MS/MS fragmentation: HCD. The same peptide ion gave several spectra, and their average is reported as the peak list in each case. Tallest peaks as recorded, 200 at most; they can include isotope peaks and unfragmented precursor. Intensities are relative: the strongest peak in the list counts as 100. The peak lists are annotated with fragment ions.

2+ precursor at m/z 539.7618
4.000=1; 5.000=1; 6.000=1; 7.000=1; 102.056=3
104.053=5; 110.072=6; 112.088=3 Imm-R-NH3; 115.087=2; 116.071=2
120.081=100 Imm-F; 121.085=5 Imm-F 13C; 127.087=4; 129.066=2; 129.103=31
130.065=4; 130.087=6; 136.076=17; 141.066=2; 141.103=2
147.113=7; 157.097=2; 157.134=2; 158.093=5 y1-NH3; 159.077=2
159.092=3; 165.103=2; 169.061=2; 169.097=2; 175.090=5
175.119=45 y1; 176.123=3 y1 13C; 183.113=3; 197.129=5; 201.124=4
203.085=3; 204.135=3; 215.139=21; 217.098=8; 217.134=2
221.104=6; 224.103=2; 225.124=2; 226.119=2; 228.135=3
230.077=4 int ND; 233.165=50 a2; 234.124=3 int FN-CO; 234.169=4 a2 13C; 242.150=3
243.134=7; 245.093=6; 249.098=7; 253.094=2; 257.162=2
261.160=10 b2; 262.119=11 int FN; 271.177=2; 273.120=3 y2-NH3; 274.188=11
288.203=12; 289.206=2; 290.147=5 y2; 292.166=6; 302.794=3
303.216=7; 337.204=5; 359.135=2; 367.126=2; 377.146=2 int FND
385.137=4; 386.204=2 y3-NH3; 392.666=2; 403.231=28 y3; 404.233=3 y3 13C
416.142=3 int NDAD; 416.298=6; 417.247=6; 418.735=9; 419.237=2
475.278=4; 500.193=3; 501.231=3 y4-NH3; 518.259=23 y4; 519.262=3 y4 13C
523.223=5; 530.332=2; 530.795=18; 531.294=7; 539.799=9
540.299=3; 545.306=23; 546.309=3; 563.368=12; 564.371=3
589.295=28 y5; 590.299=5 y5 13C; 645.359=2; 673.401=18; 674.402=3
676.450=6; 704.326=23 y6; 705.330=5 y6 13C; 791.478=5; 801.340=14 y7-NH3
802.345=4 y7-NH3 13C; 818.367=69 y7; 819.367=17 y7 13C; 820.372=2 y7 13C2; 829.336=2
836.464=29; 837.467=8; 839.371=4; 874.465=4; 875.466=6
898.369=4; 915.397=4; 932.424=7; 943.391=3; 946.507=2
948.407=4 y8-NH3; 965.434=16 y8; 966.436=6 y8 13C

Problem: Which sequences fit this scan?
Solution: LFNDADIDR (confidence 0.99)

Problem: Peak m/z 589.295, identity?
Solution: What appears at m/z 589.295 is y5, namely the last 5 residues (ADIDR), charge 1+.